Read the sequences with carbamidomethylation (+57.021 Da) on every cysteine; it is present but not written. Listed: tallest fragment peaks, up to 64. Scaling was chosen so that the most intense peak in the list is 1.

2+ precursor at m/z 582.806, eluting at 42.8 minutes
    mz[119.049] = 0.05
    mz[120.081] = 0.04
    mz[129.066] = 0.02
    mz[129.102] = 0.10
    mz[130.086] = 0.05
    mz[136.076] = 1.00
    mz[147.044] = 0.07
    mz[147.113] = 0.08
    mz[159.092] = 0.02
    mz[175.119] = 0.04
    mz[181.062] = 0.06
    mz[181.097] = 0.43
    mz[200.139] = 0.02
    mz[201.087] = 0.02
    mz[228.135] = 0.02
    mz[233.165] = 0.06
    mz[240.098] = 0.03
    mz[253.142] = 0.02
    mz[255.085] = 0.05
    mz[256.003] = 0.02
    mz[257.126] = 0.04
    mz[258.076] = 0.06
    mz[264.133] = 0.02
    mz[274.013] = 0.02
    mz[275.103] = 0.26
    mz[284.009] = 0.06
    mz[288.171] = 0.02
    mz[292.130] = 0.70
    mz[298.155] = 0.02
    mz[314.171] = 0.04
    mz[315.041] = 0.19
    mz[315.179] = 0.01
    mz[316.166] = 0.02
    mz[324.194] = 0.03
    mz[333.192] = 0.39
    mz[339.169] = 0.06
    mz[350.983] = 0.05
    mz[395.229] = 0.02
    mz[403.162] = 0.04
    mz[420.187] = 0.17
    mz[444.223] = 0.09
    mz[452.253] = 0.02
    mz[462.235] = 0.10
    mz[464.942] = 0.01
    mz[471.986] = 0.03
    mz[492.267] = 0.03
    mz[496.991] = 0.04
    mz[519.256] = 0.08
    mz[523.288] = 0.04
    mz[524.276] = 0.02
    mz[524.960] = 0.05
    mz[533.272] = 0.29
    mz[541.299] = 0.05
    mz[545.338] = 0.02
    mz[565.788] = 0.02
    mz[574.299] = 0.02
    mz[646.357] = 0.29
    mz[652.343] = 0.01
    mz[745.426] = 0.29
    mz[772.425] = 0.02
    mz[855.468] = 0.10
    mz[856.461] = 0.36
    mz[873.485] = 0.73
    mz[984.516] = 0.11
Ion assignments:
ion	m/z
y_1-H2O	129.102
y_1-NH3	130.086
Imm-Y	136.076
y_1	147.113
Imm-W	159.092
int. QV-CO	200.139
int. AE	201.087
int. QV	228.135
int. QQ	257.126
a_2	264.133
b_2-NH3	275.103
b_2	292.130
int. LAE	314.171
y_2-NH3	316.166
y_2	333.192
b_3-NH3	403.162
b_3	420.187
y_3-H2O	444.223
y_3	462.235
y_8-H2O^2+	492.267
b_4	519.256
y_4	533.272
prec-NH3^2+	574.299
y_5	646.357
y_6	745.426
y_7-H2O	855.468
y_7-NH3	856.461
y_7	873.485
y_8-NH3	984.516
Match: YQQVLAEWK, probability 99%
Formula: C55H81N13O15
Explained intensity: 76%
Cleavages seen: 7 of 8
From protein: Small G protein signaling modulator 2 (SGSM2, O43147)
Residues: 603-611
Organism: Homo sapiens
Observed mass: 1163.597 Da
Order not shown by the fragments: Y1-Q2

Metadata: Sample origin: Homo sapiens. The protein sample was treated with trypsin for digestion. Which fragmentation method? HCD.